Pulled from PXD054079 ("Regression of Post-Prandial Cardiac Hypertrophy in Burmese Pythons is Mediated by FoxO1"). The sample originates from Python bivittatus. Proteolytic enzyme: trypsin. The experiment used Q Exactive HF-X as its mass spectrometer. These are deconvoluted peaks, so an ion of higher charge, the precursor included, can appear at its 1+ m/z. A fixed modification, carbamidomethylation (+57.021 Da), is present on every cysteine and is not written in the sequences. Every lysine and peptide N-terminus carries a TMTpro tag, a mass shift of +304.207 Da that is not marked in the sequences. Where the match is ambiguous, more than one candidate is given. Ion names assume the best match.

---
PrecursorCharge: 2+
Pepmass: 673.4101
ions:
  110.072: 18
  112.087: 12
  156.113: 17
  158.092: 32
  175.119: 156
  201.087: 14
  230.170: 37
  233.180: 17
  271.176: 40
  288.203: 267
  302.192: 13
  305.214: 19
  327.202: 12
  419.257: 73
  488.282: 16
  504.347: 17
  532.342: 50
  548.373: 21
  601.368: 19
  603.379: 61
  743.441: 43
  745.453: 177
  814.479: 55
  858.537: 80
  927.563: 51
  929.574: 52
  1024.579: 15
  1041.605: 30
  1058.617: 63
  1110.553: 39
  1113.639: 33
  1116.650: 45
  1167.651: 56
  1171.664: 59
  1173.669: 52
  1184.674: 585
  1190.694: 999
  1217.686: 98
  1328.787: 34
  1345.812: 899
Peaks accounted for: [(112.087, "R-NH3 immonium"), (158.092, "y1-NH3"), (175.119, "y1"), (271.176, "y2-NH3"), (288.203, "y2"), (305.214, "intact tag"), (327.202, "int LAAA"), (419.257, "b1"), (488.282, "y4"), (504.347, "a2"), (532.342, "b2"), (601.368, "y5"), (603.379, "b3"), (743.441, "y7"), (745.453, "b5"), (814.479, "y8"), (858.537, "b6"), (927.563, "y9"), (929.574, "b7"), (1058.617, "b8"), (1345.812, "precursor")]
Best candidate: NLAAALAELR
Chance of being right: 99%
Elemental formula: C53[13C]7H105N15[15N]2O17
Theoretical neutral mass: 1344.8050 Da
Precursor mass error: +0.5 ppm
Matched intensity: 50%
Bonds covered: 8 of 9
Residues whose order the peaks leave open: none